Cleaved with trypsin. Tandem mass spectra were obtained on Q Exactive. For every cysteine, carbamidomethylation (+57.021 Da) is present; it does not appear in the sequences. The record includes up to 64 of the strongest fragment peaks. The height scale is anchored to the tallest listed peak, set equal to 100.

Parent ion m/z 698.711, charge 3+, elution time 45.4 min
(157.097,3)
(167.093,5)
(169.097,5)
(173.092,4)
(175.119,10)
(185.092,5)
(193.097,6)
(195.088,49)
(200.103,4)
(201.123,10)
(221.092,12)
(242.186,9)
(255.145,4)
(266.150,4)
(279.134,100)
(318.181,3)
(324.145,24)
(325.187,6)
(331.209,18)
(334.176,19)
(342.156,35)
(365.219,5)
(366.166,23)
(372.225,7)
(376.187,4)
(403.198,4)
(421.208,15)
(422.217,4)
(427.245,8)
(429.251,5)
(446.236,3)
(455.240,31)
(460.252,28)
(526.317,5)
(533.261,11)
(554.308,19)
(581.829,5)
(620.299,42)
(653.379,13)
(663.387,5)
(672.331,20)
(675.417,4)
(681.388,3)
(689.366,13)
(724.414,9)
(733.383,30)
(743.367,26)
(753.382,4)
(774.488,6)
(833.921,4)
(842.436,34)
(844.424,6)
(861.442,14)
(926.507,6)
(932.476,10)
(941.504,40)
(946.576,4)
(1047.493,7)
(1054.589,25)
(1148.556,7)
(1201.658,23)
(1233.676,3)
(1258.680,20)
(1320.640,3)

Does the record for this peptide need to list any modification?
No, there is none to report.

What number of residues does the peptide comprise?
21 amino acid residues.

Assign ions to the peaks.
mz,ion
175.119,y1
242.186,b2
266.150,internal-PAP
331.209,y3
365.219,internal-PPAV
422.217,y8-H2O++
446.236,y4
533.261,y5
581.829,b12++
620.299,y6
675.417,b7
733.383,y7
774.488,b8
833.921,y17-H2O++
844.424,y8-NH3
861.442,y8
932.476,y9
946.576,b10
1148.556,y11
1233.676,b13
1320.640,y13

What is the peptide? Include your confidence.
IKPAPPAVTATDAQLSSDGVR
Confidence: secure
Looks chimeric with: HGFIVVAPDTSPR (2+, m/z 698.38): b2 195.088, b3 342.156, b4 455.240, y4 460.252, b5 554.308, b6 653.379, y6 672.331, b7 724.414, y7 743.367, y8 842.436, y9 941.504, y10 1054.589, y11 1201.658, y12 1258.680